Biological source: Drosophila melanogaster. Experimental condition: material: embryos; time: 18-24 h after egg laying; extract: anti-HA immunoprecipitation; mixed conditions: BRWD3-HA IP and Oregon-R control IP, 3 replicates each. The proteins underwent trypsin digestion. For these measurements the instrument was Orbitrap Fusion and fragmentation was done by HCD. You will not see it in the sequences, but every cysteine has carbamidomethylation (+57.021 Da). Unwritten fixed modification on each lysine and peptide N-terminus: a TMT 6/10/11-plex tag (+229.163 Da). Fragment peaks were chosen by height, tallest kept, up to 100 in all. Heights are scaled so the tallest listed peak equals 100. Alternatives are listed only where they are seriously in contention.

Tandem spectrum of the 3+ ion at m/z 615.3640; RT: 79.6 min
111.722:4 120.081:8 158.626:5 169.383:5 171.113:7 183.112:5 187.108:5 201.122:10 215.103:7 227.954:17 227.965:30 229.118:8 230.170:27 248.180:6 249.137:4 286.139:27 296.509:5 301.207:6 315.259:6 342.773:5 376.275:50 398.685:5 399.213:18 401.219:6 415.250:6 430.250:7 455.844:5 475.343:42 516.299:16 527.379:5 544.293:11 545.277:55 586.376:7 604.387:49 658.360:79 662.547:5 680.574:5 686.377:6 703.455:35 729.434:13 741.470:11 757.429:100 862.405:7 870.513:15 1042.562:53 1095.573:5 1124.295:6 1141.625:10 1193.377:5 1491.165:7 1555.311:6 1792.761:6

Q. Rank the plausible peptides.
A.
1. AEDLVLGDVVEVK	99%

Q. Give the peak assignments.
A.
- 376.275: y_1
- 475.343: y_2
- 604.387: y_3
- 703.455: y_4
- 301.207: b_1
- 430.250: b_2
- 545.277: b_3
- 658.360: b_4
- 757.429: b_5
- 870.513: b_6
- 1042.562: b_8
- 1141.625: b_9
- 586.376: y_3-H2O
- 729.434: a_5
- 171.113: int. LG
- 187.108: int. DV-CO
- 201.122: int. DL-CO
- 215.103: int. DV
- 229.118: int. DL
- 286.139: int. LGD
- 230.170: intact tag

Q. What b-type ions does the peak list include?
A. b1, b2, b3, b4, b5, b6, b8 and b9.

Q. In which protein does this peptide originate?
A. Sodium/potassium-transporting ATPase subunit alpha (Atpalpha, P13607), residues 200 to 212; number of other genes with the same peptide: 4.

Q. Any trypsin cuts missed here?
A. None were missed.

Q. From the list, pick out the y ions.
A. y1, y2, y3 and y4.